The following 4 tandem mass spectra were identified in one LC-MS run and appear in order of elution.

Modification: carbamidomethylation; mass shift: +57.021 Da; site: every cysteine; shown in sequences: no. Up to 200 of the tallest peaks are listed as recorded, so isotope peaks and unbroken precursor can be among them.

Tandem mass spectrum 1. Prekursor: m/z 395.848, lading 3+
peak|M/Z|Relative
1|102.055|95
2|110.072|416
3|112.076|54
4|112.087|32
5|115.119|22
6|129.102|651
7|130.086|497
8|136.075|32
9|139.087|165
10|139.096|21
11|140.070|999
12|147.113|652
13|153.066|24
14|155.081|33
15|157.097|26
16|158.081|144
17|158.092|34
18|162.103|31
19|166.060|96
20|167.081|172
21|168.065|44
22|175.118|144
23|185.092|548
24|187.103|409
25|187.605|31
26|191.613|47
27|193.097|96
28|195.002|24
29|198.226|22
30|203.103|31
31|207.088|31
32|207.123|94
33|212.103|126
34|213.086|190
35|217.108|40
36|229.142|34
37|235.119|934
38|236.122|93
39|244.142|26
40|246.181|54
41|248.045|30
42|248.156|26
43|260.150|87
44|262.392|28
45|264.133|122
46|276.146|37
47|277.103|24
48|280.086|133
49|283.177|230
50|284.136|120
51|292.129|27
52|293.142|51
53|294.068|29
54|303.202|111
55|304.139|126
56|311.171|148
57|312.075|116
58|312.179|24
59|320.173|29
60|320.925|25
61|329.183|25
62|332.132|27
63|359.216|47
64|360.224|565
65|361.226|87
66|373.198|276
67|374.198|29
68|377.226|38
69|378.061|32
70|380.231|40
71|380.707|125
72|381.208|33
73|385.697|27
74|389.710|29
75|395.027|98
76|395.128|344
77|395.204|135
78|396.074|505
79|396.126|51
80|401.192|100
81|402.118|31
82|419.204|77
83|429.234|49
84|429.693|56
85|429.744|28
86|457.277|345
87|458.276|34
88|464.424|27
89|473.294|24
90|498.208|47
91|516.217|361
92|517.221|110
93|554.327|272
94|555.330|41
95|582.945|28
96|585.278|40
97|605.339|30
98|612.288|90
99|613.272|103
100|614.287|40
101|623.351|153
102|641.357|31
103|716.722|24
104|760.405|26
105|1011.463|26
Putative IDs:
1. ETPHS(ph)PPGGVK 0.99
Identified fragments: 147.113 [y1] | 246.181 [y2] | 303.202 [y3] | 360.224 [y4] | 457.277 [y5] | 229.142 [y5 2+] | 554.327 [y6] | 429.693 [y8 2+] | 129.102 [y1-H2O] | 130.086 [y1-NH3] | 623.351 [y7-H3PO4] | 312.179 [y7-H3PO4 2+] | 760.405 [y8-H3PO4] | 380.707 [y8-H3PO4 2+] | 429.234 [y9-H3PO4 2+] | 213.086 [b2-H2O] | 102.055 [a1] | 203.103 [a2] | 212.103 [int PGG] | 311.171 [int PGGV] | 402.118 [int PHS(ph)] | 110.072 [immonium H] | 361.226 [y4 M+1] | 381.208 [y8-H3PO4 2+ M+1] | 458.276 [y5 M+1] | 555.330 [y6 M+1]

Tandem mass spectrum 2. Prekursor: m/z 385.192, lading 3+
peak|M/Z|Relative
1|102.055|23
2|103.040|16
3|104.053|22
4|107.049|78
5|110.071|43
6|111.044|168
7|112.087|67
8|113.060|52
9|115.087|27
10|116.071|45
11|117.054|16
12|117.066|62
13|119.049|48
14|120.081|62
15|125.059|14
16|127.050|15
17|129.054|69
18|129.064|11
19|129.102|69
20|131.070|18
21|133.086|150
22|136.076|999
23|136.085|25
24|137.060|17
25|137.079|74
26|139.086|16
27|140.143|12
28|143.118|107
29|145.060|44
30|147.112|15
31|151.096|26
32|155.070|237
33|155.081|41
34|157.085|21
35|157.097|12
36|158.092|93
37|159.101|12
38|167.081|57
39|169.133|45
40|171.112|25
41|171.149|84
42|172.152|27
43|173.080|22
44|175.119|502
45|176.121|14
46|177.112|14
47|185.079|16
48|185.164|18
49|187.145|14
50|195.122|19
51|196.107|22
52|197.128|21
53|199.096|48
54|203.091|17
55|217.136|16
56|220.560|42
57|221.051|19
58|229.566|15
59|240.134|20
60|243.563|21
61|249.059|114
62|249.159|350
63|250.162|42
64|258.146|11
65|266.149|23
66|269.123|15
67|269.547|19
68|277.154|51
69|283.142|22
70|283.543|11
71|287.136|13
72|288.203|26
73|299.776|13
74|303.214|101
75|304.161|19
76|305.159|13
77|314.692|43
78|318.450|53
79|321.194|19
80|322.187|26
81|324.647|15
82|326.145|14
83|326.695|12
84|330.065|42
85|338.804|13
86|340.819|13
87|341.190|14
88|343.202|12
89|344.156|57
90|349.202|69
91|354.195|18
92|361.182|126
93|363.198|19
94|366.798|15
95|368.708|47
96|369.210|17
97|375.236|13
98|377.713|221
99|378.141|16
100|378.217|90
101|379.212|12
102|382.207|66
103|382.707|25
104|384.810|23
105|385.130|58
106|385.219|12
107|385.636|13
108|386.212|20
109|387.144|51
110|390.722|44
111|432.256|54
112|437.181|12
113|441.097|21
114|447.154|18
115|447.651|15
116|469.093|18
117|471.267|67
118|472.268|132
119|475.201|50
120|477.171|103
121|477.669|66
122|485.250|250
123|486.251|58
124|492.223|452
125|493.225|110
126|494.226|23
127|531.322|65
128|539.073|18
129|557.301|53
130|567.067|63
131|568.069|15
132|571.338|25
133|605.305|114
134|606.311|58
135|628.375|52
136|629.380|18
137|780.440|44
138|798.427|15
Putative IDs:
1. SGITS(ph)PVEKR 0.90
Identified fragments: 175.119 [y1] | 303.214 [y2] | 432.256 [y3] | 531.322 [y4] | 628.375 [y5] | 314.692 [y5 2+] | 145.060 [b2] | 258.146 [b3] | 158.092 [y1-NH3] | 349.202 [y6-H3PO4 2+] | 127.050 [b2-H2O] | 240.134 [b3-H2O] | 117.066 [a2] | 102.055 [immonium E] | 112.087 [immonium R-NH3] | 176.121 [y1 M+1] | 629.380 [y5 M+1]

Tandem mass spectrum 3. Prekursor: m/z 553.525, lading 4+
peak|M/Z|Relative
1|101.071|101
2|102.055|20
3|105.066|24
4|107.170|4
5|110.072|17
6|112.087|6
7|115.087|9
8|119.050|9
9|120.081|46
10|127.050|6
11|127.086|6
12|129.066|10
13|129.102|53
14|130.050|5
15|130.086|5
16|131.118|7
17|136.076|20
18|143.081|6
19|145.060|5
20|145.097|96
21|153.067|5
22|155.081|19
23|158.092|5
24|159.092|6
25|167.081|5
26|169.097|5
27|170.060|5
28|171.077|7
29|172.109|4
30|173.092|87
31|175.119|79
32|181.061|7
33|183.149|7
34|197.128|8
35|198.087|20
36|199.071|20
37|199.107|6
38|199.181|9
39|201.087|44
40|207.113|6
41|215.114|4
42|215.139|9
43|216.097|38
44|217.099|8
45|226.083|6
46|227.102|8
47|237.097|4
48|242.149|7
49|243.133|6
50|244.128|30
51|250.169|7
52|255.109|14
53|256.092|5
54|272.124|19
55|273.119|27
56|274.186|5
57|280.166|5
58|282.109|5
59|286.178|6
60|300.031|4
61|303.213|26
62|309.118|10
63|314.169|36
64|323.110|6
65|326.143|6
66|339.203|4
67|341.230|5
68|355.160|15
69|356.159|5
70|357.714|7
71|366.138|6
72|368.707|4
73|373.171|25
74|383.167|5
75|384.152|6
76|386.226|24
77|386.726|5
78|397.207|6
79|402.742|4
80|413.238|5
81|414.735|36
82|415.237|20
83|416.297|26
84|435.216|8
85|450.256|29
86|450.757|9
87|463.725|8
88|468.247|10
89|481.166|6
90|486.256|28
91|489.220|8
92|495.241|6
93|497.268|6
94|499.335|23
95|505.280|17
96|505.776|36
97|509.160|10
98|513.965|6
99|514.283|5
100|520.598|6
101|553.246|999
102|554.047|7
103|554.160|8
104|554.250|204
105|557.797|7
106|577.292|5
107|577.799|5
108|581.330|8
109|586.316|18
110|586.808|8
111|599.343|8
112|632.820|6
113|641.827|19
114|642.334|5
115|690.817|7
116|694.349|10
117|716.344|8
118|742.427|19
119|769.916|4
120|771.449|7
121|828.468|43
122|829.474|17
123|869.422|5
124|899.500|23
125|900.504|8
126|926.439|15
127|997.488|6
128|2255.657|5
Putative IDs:
1. TAAELLQSQGSQAGGSQT(ph)LKR 0.95
2. TAAELLQSQGSQAGGS(ph)QTLKR 0.05
The peaks do not settle the modification site.
Identified fragments under the best match: 175.119 [y1] | 303.213 [y2] | 416.297 [y3] | 869.422 [y7] | 435.216 [y7 2+] | 926.439 [y8] | 463.725 [y8 2+] | 997.488 [y9] | 173.092 [b2] | 244.128 [b3] | 373.171 [b4] | 486.256 [b5] | 599.343 [b6] | 158.092 [y1-NH3] | 499.335 [y4-H3PO4] | 250.169 [y4-H3PO4 2+] | 357.714 [y6-H3PO4 2+] | 771.449 [y7-H3PO4] | 386.226 [y7-H3PO4 2+] | 828.468 [y8-H3PO4] | 414.735 [y8-H3PO4 2+] | 899.500 [y9-H3PO4] | 450.256 [y9-H3PO4 2+] | 514.283 [y10-H3PO4 2+] | 557.797 [y11-H3PO4 2+] | 586.316 [y12-H3PO4 2+] | 690.817 [y13-NH3 2+] | 155.081 [b2-H2O] | 355.160 [b4-H2O] | 468.247 [b5-H2O] | 581.330 [b6-H2O] | 145.097 [a2] | 115.087 [int AA-CO] | 127.050 [int GS-H2O] | 129.066 [int AG] | 143.081 [int AA] | 145.060 [int GS] | 198.087 [int QS-H2O] | 201.087 [int AE] | 215.139 [int EL-CO] | 216.097 [int QS] | 242.149 [int LQ] | 243.133 [int EL] | 255.109 [int SQG-H2O] | 272.124 [int AAE] | 273.119 [int SQG] | 314.169 [int AEL] | 101.071 [immonium Q] | 102.055 [immonium E] | 112.087 [immonium R-NH3] | 217.099 [int QS M+1] | 386.726 [y7-H3PO4 2+ M+1] | 415.237 [y8-H3PO4 2+ M+1] | 450.757 [y9-H3PO4 2+ M+1] | 829.474 [y8-H3PO4 M+1] | 900.504 [y9-H3PO4 M+1]

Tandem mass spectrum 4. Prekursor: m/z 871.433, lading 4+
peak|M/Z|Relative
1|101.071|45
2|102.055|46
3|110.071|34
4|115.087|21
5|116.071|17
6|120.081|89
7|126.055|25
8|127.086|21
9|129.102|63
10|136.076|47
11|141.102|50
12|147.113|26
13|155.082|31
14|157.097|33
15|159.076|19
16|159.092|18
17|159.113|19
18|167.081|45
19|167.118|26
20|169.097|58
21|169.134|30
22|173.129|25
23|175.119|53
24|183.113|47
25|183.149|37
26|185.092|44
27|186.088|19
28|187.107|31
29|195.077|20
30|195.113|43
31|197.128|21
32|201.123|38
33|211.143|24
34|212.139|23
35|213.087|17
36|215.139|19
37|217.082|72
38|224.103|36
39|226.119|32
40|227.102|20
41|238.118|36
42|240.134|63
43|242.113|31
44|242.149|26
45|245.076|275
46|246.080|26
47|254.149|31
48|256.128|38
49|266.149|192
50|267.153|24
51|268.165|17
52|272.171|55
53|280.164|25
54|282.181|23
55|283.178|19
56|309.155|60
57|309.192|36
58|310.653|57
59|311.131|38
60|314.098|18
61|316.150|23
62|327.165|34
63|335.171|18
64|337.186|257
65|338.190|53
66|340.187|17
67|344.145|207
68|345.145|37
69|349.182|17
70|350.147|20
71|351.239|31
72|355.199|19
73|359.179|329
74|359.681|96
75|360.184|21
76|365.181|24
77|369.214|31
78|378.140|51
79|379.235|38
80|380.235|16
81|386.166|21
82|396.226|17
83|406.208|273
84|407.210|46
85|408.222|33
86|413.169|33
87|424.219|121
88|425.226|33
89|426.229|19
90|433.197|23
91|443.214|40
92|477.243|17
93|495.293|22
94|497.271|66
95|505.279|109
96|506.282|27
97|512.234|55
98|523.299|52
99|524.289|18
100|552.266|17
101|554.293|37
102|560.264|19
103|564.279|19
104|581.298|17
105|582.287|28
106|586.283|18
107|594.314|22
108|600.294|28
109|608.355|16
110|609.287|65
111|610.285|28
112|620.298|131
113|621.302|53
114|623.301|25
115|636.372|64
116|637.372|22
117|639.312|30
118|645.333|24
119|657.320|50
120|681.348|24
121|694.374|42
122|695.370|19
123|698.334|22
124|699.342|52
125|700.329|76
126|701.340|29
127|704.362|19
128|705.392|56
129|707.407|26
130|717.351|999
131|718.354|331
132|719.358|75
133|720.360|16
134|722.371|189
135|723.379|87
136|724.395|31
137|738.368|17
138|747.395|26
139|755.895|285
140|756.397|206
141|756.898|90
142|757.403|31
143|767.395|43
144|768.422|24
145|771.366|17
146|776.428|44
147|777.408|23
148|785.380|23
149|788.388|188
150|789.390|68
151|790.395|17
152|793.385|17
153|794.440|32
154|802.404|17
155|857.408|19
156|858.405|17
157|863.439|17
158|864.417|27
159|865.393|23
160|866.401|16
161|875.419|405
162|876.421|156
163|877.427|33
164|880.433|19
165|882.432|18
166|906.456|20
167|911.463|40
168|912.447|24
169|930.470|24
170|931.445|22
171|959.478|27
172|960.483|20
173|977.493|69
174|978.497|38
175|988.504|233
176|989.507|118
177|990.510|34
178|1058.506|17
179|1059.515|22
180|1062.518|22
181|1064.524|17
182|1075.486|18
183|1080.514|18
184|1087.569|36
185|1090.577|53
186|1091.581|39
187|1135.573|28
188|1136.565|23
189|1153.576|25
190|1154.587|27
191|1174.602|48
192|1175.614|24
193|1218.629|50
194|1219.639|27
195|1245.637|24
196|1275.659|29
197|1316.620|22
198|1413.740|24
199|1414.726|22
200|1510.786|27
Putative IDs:
1. DEVVS(ph)PLPSALQGPSGSLSAPPAASVISAPPSSSSR 0.90
2. DEVVSPLPS(ph)ALQGPSGSLSAPPAASVISAPPSSSSR 0.05
The peaks do not settle the modification site.
Identified fragments under the best match: 175.119 [y1] | 349.182 [y3] | 620.298 [y6] | 310.653 [y6 2+] | 717.351 [y7] | 359.179 [y7 2+] | 788.388 [y8] | 875.419 [y9] | 988.504 [y10] | 1087.569 [y11] | 1174.602 [y12] | 1245.637 [y13] | 1413.740 [y15] | 1510.786 [y16] | 755.895 [y16 2+] | 245.076 [b2] | 344.145 [b3] | 443.214 [b4] | 1316.620 [b12] | 699.342 [y7-H2O] | 700.329 [y7-NH3] | 771.366 [y8-NH3] | 857.408 [y9-H2O] | 512.234 [b5-H3PO4] | 609.287 [b6-H3PO4] | 722.371 [b7-H3PO4] | 906.456 [b9-H3PO4] | 977.493 [b10-H3PO4] | 1090.577 [b11-H3PO4] | 1218.629 [b12-H3PO4] | 1275.659 [b13-H3PO4] | 217.082 [a2] | 316.150 [a3] | 127.086 [int GP-CO] | 141.102 [int AP-CO] | 155.082 [int GP] | 157.097 [int PS-CO] | 159.076 [int SA] | 159.113 [int SV-CO] | 167.081 [int PS-H2O] | 167.118 [int PP-CO] | 169.097 [int AP] | 173.129 [int SL-CO] | 183.113 [int SL-H2O] | 183.149 [int PL-CO] | 185.092 [int PS] | 186.088 [int QG] | 187.107 [int SV] | 195.113 [int PP] | 201.123 [int SL] | 211.143 [int PL] | 224.103 [int GPS-H2O] | 238.118 [int PSA-H2O] | 240.134 [int PAA] | 242.113 [int GPS] | 242.149 [int LQ] | 256.128 [int PSA] | 266.149 [int APP] | 327.165 [int PAAS] | 337.186 [int APPA] | 369.214 [int LPSA] | 378.140 [int S(ph)PL] | 396.226 [int LQGP] | 424.219 [int PPAAS] | 497.271 [int PSALQ] | 554.293 [int PSALQG] | 101.071 [immonium Q] | 102.055 [immonium E] | 246.080 [b2 M+1] | 267.153 [int APP M+1] | 338.190 [int APPA M+1] | 345.145 [b3 M+1] | 359.681 [y7 2+ M+1] | 360.184 [y7 2+ M+2] | 425.226 [int PPAAS M+1] | 426.229 [int PPAAS M+2] | 610.285 [b6-H3PO4 M+1] | 621.302 [y6 M+1] | 718.354 [y7 M+1] | 719.358 [y7 M+2] | 720.360 [y7 M+3] | 723.379 [b7-H3PO4 M+1] | 756.397 [y16 2+ M+1] | 756.898 [y16 2+ M+2] | 757.403 [y16 2+ M+3] | 789.390 [y8 M+1] | 790.395 [y8 M+2] | 858.405 [y9-H2O M+1] | 876.421 [y9 M+1] | 877.427 [y9 M+2] | 978.497 [b10-H3PO4 M+1] | 989.507 [y10 M+1] | 990.510 [y10 M+2] | 1091.581 [b11-H3PO4 M+1] | 1175.614 [y12 M+1] | 1219.639 [b12-H3PO4 M+1]

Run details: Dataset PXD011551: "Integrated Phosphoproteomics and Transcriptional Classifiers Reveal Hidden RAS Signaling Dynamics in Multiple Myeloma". Taxon: Homo sapiens. Experimental condition: health: multiple myeloma; strain: AMO-1; extract: phosphopeptide enrichment (Fe3+-IMAC). Cleaved with trypsin. Acquisition: HCD on Q Exactive Plus.